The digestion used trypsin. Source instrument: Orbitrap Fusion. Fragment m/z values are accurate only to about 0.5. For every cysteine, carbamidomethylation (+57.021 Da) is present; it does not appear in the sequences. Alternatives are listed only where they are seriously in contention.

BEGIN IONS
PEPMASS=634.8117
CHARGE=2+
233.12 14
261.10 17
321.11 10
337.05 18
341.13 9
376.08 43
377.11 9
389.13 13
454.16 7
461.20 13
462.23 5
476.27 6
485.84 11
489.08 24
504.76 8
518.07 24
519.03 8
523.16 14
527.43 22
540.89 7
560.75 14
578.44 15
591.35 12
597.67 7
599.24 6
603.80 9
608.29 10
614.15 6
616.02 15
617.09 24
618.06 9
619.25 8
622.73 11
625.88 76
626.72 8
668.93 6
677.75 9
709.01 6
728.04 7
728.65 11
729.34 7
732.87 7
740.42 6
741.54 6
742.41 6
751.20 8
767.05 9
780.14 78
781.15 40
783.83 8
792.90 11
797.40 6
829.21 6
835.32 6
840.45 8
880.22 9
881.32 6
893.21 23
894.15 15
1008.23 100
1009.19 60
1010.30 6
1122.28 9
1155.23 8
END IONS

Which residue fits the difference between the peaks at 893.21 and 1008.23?
The step is 115.02; aspartate (D) has residue mass 115.03 and matches it.

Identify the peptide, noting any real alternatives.
1) IFDLFDENQK - 0.99

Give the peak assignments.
{"a2": 233.12, "b2": 261.10, "b3": 376.08, "b3 M+1": 377.11, "y3": 389.13, "a4": 461.20, "b4": 489.08, "y8²⁺": 504.76, "y4": 518.07, "y4 M+1": 519.03, "y9²⁺": 578.44, "y5-NH3": 616.02, "prec-H2O²⁺": 625.88, "b6": 751.20, "y6": 780.14, "y6 M+1": 781.15, "b7": 880.22, "b7 M+1": 881.32, "y7": 893.21, "y7 M+1": 894.15, "y8": 1008.23, "y8 M+1": 1009.19, "b9": 1122.28, "y9": 1155.23}

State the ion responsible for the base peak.
At m/z 1008.23 the ion is y8, which denotes the last 8 residues (DLFDENQK), charge 1+.

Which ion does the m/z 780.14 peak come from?
At m/z 780.14 the ion is y6, which denotes the last 6 residues (FDENQK), charge 1+.

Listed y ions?
y3, y4, y6, y7, y8 and y9.